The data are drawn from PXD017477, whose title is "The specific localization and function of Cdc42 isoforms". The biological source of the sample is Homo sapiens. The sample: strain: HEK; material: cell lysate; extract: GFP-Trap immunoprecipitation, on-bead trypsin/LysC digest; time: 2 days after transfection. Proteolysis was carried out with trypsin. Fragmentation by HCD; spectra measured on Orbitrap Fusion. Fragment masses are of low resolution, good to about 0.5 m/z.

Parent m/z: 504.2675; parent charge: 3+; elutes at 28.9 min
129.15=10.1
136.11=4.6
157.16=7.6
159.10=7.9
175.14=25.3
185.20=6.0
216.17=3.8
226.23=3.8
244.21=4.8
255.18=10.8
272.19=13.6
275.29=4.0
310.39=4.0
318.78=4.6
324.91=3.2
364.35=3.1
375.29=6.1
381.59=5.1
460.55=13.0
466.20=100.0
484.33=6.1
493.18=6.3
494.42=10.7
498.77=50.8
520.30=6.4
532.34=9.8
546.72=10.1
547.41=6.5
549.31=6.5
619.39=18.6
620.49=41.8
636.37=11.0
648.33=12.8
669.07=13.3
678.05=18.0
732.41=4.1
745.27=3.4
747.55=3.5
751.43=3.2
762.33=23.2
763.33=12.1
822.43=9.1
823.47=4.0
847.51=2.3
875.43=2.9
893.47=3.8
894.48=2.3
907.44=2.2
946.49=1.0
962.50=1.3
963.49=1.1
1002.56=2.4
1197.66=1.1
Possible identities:
- DRFTQNLSAFRR (99%)
Modified residues: none; Chemical formula: C65H103N23O19; Calculated monoisotopic mass: 1509.7801 Da; Mass error: +0.4 ppm; Backbone bonds with an ion: 9 of 11; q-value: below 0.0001; From protein: Exportin-7 (XPO7, Q9UIA9); Protein positions: 1056-1067; Organism: Homo sapiens; Neutral mass: 1509.781 Da; Residues the ladder does not order: A9-R11
Interpreted peaks: y1 (175.14) | y4 (549.31) | y4^2 (275.29) | y5 (636.37) | y5^2 (318.78) | y6^2 (375.29) | y9^2 (546.72) | y10^2 (620.49) | y11^3 (466.20) | b2 (272.19) | b4 (520.30) | b5 (648.33) | b6 (762.33) | b7 (875.43) | b8 (962.50) | b11^2 (669.07) | y1-H2O (157.16) | y4-NH3 (532.34) | y5-NH3 (619.39) | y6-NH3 (732.41) | b2-NH3 (255.18) | a2 (244.21) | b6 13C (763.33)